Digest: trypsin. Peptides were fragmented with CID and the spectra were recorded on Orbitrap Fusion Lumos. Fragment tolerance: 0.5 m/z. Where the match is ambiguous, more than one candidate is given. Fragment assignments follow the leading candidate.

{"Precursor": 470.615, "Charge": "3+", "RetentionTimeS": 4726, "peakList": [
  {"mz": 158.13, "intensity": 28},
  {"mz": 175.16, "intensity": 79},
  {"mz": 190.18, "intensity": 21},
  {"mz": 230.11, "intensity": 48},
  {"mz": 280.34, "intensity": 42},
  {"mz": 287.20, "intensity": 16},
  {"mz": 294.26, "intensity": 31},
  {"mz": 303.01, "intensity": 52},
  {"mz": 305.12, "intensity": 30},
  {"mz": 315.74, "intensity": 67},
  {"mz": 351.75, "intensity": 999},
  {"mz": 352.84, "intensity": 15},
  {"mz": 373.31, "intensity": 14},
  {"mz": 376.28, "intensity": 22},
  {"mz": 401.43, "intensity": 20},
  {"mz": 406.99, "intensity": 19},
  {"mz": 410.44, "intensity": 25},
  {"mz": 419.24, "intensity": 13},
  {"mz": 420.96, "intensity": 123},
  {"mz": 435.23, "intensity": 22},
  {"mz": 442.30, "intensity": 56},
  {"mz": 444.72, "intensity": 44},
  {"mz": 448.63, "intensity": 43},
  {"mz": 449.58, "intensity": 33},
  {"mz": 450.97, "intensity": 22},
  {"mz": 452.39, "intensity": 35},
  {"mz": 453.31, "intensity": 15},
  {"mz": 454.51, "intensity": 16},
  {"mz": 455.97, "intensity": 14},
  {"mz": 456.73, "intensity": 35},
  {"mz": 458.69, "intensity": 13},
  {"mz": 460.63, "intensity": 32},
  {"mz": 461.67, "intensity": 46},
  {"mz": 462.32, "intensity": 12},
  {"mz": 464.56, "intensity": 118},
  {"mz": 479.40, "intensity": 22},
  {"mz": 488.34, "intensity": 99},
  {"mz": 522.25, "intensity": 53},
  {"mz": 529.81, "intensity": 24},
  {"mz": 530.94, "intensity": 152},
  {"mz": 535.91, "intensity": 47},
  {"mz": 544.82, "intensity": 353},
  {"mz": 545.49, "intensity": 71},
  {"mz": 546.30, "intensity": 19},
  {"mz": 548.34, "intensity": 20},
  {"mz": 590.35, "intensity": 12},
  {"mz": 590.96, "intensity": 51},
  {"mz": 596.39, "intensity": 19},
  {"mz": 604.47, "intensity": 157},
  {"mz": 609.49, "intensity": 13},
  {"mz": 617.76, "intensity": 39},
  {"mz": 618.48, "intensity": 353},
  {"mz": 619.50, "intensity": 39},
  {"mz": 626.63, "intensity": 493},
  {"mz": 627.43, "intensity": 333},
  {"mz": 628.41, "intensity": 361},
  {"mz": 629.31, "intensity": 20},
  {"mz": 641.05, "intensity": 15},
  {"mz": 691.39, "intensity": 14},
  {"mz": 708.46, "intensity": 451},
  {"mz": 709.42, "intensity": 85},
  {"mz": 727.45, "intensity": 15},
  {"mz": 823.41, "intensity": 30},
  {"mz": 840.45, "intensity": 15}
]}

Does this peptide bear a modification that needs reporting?
Yes, the peptide carries a TMT 6/10/11-plex tag on the N-terminus and a TMT 6/10/11-plex tag on K1.

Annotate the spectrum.
- 175.16: y1 +R
- 435.23: y3 +LF
- 522.25: y4 +S
- 708.46: y5 +W
- 823.41: y6 +D
- 294.26: b1^2 +(tmt)-K(tmt)
- 351.75: b2^2 +D
- 488.34: b4^2 +WS
- 544.82: b5^2 +L
- 618.48: b6^2 +F
- 158.13: y1-NH3
- 464.56: precursor-H2O^3
- 709.42: y5 isotope

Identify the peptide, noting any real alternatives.
(tmt)-K(tmt)DWSLFR (99%)

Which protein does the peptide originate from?
GPI-anchor transamidase component PIGT (PIGT, Q969N2), residues 256 to 262.